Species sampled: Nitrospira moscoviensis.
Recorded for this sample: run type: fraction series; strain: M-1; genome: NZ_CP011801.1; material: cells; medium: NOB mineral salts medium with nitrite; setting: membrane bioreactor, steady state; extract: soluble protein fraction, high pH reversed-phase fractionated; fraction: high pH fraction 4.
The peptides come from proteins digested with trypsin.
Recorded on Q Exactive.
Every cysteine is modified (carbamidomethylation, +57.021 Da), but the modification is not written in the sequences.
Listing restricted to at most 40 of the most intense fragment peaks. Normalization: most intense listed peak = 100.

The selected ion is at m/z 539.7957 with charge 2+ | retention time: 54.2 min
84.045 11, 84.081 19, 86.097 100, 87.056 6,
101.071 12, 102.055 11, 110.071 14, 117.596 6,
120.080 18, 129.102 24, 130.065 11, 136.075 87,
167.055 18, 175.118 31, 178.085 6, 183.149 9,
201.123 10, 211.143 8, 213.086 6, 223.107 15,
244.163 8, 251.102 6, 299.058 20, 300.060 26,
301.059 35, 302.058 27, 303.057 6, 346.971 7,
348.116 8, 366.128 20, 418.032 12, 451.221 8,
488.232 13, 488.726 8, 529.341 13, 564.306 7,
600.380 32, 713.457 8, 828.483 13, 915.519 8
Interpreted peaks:
  175.12 y1
  529.34 y5
  600.38 y6
  713.46 y7
  828.48 y8
  915.52 y9
  251.10 b2
  366.13 b3
  348.12 b3-H2O
  223.11 a2
  86.10 imm. L/I
  136.08 imm. Y
Likeliest peptide: YSDIAALGIR - high, 99%
Mods: none
Formula: C48H79N13O15
Theoretical neutral mass: 1077.5819 Da
Backbone bonds with an ion: 6 of 9
Source protein: Uncharacterized protein (NITMOv2_0830, A0A0K2G8J5)
Protein positions: 175-184
Species: Nitrospira moscoviensis
Observed mass: 1077.577 Da
Residues the ladder does not order: A6-I9